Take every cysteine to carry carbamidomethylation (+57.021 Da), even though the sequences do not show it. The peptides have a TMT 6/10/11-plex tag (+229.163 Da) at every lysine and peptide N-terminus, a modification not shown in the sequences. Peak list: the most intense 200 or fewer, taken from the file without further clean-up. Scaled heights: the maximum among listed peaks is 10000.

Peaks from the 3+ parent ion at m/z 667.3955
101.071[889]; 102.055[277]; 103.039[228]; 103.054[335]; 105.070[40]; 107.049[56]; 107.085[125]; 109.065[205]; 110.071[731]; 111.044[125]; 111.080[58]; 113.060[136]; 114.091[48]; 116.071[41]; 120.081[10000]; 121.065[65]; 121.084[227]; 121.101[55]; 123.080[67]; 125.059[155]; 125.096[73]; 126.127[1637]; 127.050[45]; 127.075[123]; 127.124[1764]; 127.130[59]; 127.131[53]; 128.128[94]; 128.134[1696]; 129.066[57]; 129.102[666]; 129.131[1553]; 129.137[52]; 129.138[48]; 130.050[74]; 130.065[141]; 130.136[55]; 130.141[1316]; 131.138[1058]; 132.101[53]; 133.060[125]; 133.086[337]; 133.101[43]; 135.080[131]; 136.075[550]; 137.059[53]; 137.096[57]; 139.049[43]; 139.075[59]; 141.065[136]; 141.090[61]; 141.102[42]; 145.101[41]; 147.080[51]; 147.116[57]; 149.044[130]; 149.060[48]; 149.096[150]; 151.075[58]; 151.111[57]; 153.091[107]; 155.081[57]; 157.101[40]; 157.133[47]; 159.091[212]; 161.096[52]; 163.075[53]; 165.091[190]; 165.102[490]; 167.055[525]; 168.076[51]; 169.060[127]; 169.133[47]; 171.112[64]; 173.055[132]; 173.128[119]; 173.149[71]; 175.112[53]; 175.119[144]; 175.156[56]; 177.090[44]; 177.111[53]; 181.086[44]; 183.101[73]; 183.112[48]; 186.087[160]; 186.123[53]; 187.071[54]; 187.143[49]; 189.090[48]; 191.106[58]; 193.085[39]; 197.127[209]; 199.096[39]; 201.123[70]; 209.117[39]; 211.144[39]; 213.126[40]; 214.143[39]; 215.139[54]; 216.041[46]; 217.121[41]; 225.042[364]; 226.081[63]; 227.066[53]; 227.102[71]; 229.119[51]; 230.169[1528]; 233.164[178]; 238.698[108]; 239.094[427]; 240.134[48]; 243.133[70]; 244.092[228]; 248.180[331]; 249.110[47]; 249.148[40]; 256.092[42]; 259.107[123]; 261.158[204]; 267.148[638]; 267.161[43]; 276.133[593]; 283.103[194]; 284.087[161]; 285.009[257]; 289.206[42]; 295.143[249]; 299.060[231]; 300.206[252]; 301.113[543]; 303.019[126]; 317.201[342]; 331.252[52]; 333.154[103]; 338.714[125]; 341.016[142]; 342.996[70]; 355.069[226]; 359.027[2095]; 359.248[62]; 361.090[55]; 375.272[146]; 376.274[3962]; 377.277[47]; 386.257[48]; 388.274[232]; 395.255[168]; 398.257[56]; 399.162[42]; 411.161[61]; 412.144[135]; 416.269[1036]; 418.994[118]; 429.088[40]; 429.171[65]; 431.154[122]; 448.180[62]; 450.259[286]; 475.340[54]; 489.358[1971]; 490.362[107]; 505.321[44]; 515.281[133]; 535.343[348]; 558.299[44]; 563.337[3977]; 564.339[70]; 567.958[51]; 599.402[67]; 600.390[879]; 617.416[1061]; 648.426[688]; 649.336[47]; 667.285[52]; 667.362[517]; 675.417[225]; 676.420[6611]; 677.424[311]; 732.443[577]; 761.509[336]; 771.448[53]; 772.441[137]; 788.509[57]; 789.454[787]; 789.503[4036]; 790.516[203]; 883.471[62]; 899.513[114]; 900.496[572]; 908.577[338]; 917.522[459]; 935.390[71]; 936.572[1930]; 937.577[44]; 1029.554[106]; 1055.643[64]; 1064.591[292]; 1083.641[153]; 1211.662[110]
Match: SVFIIFFQGDQLK
ID confidence: strong, 90%
Runners-up: none in contention
Chemical formula: C91[13C]8H152N18[15N]2O23
Error: +4.9 ppm
Intensity explained: 75%
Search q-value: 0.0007
Taxon: Mus musculus
What each peak is:
* 376.27 = y1
* 489.36 = y2
* 617.42 = y3
* 732.44 = y4
* 917.52 = y6
* 1064.59 = y7
* 1211.66 = y8
* 317.20 = b1
* 416.27 = b2
* 563.34 = b3
* 676.42 = b4
* 789.50 = b5
* 936.57 = b6
* 1083.64 = b7
* 359.25 = y1-NH3
* 599.40 = y3-H2O
* 600.39 = y3-NH3
* 771.45 = y5-H2O
* 772.44 = y5-NH3
* 899.51 = y6-H2O
* 900.50 = y6-NH3
* 450.26 = y6-H2O(2+)
* 398.26 = b2-H2O
* 289.21 = a1
* 388.27 = a2
* 535.34 = a3
* 648.43 = a4
* 761.51 = a5
* 908.58 = a6
* 1055.64 = a7
* 173.06 = int GD
* 186.09 = int QG
* 233.16 = int FI-CO
* 244.09 = int DQ
* 261.16 = int FI
* 267.15 = int FF-CO
* 276.13 = int FQ
* 295.14 = int FF
* 301.11 = int QGD
* 333.15 = int FQG
* 429.17 = int QGDQ
* 448.18 = int FQGD
* 101.07 = Imm-Q
* 120.08 = Imm-F
* 230.17 = intact tag
* 126.13 = reporter
* 127.12 = reporter
* 127.13 = reporter
* 127.13 = reporter
* 128.13 = reporter
* 128.13 = reporter
* 129.13 = reporter
* 129.14 = reporter
* 129.14 = reporter
* 130.14 = reporter
* 130.14 = reporter
* 131.14 = reporter
* 121.08 = Imm-F iso1
* 377.28 = y1 iso1
* 490.36 = y2 iso1
* 564.34 = b3 iso1
* 677.42 = b4 iso1
* 937.58 = b6 iso1

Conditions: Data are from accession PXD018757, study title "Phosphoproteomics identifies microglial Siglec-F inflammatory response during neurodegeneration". The sample analysed here came from Mus musculus. Experimental condition: method: TMT labelled, phosphopeptide enrichment, LC-MS/MS; extract: phosphotyrosine enrichment. The proteins underwent trypsin digestion. Fragmentation type: HCD.